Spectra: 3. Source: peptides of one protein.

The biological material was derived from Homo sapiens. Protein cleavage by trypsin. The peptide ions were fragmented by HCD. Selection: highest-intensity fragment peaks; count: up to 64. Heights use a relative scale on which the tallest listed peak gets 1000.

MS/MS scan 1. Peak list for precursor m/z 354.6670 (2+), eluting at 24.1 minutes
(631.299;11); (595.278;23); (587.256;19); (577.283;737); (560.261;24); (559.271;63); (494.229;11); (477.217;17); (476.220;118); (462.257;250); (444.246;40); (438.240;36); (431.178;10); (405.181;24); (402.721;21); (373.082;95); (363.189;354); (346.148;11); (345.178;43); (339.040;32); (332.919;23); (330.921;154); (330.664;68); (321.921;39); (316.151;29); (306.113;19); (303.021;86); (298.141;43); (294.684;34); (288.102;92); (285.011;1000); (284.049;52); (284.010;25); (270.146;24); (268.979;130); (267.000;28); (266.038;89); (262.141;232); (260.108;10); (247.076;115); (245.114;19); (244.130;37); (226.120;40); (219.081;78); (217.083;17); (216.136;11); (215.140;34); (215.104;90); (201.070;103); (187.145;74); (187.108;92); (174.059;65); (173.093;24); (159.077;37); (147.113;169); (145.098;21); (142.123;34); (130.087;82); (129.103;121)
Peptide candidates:
1. MDVTDK - high, 99%
Ions assigned: y1-H2O = 129.103 | y1-NH3 = 130.087 | y1 = 147.113 | int(DV-CO) = 187.108 | int(DV) = 215.104 | int(TD) = 217.083 | a2 = 219.081 | y2-H2O = 244.130 | y2-NH3 = 245.114 | b2 = 247.076 | y2 = 262.141 | int(DVT-H2O) = 298.141 | int(DVT) = 316.151 | y3-H2O = 345.178 | b3 = 346.148 | y3 = 363.189 | int(DVTD) = 431.178 | y4-H2O = 444.246 | y4 = 462.257 | y5-H2O = 559.271 | y5-NH3 = 560.261 | y5 = 577.283

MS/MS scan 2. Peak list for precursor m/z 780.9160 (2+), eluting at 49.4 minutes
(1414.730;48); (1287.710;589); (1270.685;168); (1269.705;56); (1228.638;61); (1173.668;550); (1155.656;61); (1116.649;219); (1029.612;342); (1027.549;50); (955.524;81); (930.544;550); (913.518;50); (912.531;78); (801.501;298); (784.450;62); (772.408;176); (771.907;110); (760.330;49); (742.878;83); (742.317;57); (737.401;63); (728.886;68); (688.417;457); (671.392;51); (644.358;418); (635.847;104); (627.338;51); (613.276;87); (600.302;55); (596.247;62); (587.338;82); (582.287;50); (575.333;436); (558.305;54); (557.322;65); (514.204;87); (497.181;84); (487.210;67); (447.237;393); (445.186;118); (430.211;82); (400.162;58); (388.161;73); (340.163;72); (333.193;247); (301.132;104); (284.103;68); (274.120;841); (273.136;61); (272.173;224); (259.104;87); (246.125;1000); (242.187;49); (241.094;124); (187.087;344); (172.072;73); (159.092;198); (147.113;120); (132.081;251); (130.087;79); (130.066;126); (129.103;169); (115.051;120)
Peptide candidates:
1. SWNGSVEILKNWK - high, 99%
Ions assigned: y1-H2O = 129.103 | y1-NH3 = 130.087 | y1 = 147.113 | immonium W = 159.092 | int(NG) = 172.072 | int(NGS-H2O) = 241.094 | int(LK) = 242.187 | a2 = 246.125 | int(NGS) = 259.104 | int(WN-CO) = 273.136 | b2 = 274.120 | int(WN) = 301.132 | y2 = 333.193 | b3 = 388.161 | y3-NH3 = 430.211 | b4 = 445.186 | y3 = 447.237 | b5-H2O = 514.204 | y4-H2O = 557.322 | y4-NH3 = 558.305 | y4 = 575.333 | y10(2+) = 587.338 | b6-H2O = 613.276 | y11-NH3(2+) = 635.847 | y11(2+) = 644.358 | y5-NH3 = 671.392 | y5 = 688.417 | y12-NH3(2+) = 728.886 | y12(2+) = 737.401 | b7-H2O = 742.317 | b7 = 760.330 | precursor-H2O(2+) = 771.907 | precursor-NH3(2+) = 772.408 | y6 = 801.501 | y7-H2O = 912.531 | y7-NH3 = 913.518 | y7 = 930.544 | y8 = 1029.612 | y9 = 1116.649 | y10-H2O = 1155.656 | y10 = 1173.668 | b11 = 1228.638 | y11-H2O = 1269.705 | y11-NH3 = 1270.685 | y11 = 1287.710 | b12 = 1414.730

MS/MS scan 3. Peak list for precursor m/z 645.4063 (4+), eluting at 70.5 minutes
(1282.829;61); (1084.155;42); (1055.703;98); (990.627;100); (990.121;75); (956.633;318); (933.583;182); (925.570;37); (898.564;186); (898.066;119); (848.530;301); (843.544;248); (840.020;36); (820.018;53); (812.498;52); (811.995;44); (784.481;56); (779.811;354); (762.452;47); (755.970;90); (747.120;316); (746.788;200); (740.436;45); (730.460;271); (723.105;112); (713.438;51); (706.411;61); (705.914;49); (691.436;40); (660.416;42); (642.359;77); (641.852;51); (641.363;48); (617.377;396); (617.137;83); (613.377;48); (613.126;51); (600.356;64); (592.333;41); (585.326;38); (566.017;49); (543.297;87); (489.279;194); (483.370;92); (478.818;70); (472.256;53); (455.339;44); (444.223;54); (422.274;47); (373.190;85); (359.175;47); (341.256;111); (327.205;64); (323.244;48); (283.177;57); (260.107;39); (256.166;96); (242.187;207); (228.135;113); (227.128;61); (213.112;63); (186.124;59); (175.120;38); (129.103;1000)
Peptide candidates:
1. LKVAGMLAVGKEVNLVLLLKNLSR - high, 99%
Ions assigned: y1 = 175.120 | int(GK) = 186.124 | int(NL) = 228.135 | b2 = 242.187 | int(AGM) = 260.107 | b3-H2O = 323.244 | int(VNL) = 327.205 | b3 = 341.256 | int(VAGM) = 359.175 | int(AGML) = 373.190 | y7(2+) = 422.274 | y4-NH3 = 472.256 | y8(2+) = 478.818 | y4 = 489.279 | y15(3+) = 566.017 | b6 = 600.356 | y23(4+) = 617.137 | y5 = 617.377 | y18(3+) = 660.416 | b14(2+) = 705.914 | b14(2+) 13C = 706.411 | b7 = 713.438 | y20(3+) = 723.105 | y6 = 730.460 | y21(3+) = 746.788 | y21(3+) 13C = 747.120 | y13(2+) = 755.970 | b15(2+) = 762.452 | y22(3+) = 779.811 | b8 = 784.481 | b16(2+) = 811.995 | b16(2+) 13C = 812.498 | y14(2+) = 820.018 | y15-NH3(2+) = 840.020 | y7 = 843.544 | y15(2+) = 848.530 | y16(2+) = 898.066 | y16(2+) 13C = 898.564 | y17(2+) = 933.583 | y8 = 956.633 | y18(2+) = 990.121 | y18(2+) 13C = 990.627 | y9 = 1055.703 | y20(2+) = 1084.155 | y11 = 1282.829

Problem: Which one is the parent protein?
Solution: Protein-glutamine gamma-glutamyltransferase E (TGM3, Q08188).

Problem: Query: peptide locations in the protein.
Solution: SWNGSVEILKNWK (249-261), MDVTDK (434-439), LKVAGMLAVGKEVNLVLLLKNLSR (487-510).

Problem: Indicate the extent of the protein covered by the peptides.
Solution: Sequence coverage: 43/693 residues, 6%.